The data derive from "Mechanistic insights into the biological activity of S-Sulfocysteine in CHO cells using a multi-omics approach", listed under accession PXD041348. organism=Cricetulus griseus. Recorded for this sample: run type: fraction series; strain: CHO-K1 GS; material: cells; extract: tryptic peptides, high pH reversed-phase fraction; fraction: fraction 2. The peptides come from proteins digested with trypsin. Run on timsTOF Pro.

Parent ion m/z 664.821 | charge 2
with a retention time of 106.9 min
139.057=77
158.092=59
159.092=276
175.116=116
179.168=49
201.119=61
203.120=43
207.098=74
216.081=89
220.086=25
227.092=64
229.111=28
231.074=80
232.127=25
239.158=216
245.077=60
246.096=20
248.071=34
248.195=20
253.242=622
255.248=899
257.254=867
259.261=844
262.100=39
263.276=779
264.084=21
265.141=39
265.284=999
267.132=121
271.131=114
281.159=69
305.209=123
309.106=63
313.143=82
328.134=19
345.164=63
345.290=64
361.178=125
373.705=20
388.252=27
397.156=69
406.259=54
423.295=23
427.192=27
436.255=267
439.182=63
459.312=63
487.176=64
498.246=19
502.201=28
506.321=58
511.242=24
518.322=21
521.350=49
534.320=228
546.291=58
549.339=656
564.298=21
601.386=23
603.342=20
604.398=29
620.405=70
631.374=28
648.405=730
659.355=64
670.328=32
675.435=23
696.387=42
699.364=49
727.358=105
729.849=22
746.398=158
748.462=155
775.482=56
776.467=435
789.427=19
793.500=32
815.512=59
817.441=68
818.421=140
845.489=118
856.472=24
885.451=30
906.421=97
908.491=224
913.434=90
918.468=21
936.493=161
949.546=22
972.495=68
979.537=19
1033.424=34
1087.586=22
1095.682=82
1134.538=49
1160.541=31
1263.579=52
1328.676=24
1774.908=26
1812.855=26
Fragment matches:
262.100	y2 +QD
436.255	b1 +(tmtpro)-M
549.339	b2 +L
648.405	b3 +V
776.467	b4 +Q
936.493	b5 +C(cam)
245.077	y2-NH3
521.350	a2
620.405	a3
Call: (tmtpro)-MLVQC(cam)MQD
Confidence: secure
Molecular formula: C48[13C]7H94N12[15N]2O17S3
Bonds covered: 6 of 7
Measured neutral mass: 1327.627 Da
Cleavage: one end was not made by the enzyme
Order not shown by the fragments: Q7-D8